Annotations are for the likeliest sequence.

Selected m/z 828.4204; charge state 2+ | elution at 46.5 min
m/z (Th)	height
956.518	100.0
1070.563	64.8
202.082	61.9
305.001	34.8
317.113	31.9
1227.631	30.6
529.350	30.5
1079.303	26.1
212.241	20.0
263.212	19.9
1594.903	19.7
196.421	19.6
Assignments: b2 = 202.08 | b3 = 317.11 | y5 = 529.35 | y9 = 956.52 | y10 = 1070.56
Ranked matches:
1. NSDLGVNPTNDGALIR (prob. 90%)
Modified residues: none
Precursor mass error: -0.7 ppm
Matched intensity: 63%
Cleavages seen: 5 of 15
Source protein: Ribosome-recycling factor (frr, P9WGY1)
Residues: 84-99
Species: Mycobacterium tuberculosis

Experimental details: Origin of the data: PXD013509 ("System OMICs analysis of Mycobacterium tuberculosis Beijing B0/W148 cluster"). The analysed material came from Mycobacterium tuberculosis. Cleaved with trypsin. Instrument | Q Exactive.